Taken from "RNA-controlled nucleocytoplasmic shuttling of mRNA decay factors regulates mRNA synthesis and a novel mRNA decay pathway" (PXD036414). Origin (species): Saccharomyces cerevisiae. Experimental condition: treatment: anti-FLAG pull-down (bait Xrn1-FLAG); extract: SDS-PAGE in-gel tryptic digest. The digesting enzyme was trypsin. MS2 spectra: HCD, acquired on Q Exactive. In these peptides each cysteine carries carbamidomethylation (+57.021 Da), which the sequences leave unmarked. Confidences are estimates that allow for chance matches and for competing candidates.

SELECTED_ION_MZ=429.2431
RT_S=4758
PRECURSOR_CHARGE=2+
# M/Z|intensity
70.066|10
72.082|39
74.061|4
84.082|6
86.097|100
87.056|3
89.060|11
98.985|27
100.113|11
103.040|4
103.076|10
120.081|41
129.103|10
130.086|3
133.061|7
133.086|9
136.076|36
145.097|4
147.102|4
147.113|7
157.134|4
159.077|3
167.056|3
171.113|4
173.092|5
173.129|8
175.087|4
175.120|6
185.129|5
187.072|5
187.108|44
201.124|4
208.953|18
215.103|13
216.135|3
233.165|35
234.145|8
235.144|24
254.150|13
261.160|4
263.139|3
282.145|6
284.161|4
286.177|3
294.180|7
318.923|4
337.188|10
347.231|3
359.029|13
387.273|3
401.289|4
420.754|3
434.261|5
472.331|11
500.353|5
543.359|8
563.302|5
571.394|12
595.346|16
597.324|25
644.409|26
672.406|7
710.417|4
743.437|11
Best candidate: FIYSLSK - 0.99
Elemental formula: C42H64N8O11
Error: +2.6 ppm
Matched intensity: 38%
From protein: Lanosterol synthase ERG7 (ERG7, P38604)
Measured neutral mass: 856.472 Da
Order not fixed by the main ion series: F1-I2
Fragment ions: 147.113 y1 +K, 234.145 y2 +S, 347.231 y3 +L, 434.261 y4 +S, 597.324 y5 +Y, 261.160 b2 +FI, 129.103 y1-H2O, 130.086 y1-NH3, 216.135 y2-H2O, 233.165 a2, 84.082 Imm-K-NH3, 86.097 Imm-L/I, 120.081 Imm-F, 136.076 Imm-Y